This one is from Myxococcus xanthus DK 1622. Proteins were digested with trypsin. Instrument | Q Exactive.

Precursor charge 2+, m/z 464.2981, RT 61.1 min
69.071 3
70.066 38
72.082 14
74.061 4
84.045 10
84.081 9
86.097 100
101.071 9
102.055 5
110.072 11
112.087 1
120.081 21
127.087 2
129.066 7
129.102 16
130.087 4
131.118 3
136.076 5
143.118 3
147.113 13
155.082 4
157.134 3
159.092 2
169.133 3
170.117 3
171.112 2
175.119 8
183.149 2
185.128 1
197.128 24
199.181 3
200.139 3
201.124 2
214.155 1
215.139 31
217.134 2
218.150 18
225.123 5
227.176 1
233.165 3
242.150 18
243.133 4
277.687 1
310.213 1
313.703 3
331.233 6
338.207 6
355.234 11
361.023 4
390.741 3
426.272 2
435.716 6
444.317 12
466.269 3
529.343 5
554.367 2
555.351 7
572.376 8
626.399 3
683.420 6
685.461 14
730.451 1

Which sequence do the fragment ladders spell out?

Given a precursor m/z of 464.2981 and a charge of 2+, the neutral mass equals 926.582 Da.

The y series is read from the C-terminus and starts from water plus a proton (19.018):
y1 147.113: +128.095 = K
y2 218.150: +71.037 = A
y3 331.233: +113.083 = L/I
y4 444.317: +113.084 = L/I
y5 572.376: +128.059 = Q
y6 685.461: +113.085 = L/I
From the final y ion to the whole peptide (MH+): 242.13 = possibly E + L/I, or K + N

Reading, N- to C-terminus: [242.13]LQLLAK (unresolved stretches are given as masses). Read L as L or I.

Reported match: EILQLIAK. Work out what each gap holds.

Gap 242.13 -> EI (242.127)
Whole peptide: calculated 926.580 Da, measured 926.582.

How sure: 0.99
Peak annotations: 84.045 [imm E-H2O], 84.081 [imm K-NH3], 86.097 [imm L/I], 101.071 [imm Q], 102.055 [a_1], 129.102 [y_1-H2O], 130.087 [y_1-NH3], 147.113 [y_1], 157.134 [internal IA-CO], 185.128 [internal IA], 199.181 [internal IL-CO], 200.139 [y_2-H2O], 201.124 [y_2-NH3], 214.155 [internal LQ-CO], 215.139 [a_2], 218.150 [y_2], 225.123 [b_2-H2O], 227.176 [internal IL], 242.150 [internal LQ], 243.133 [b_2], 331.233 [y_3], 338.207 [b_3-H2O], 355.234 [internal ILQ], 426.272 [internal QLIA], 444.317 [y_4], 466.269 [b_4-H2O], 555.351 [y_5-NH3], 572.376 [y_5], 685.461 [y_6]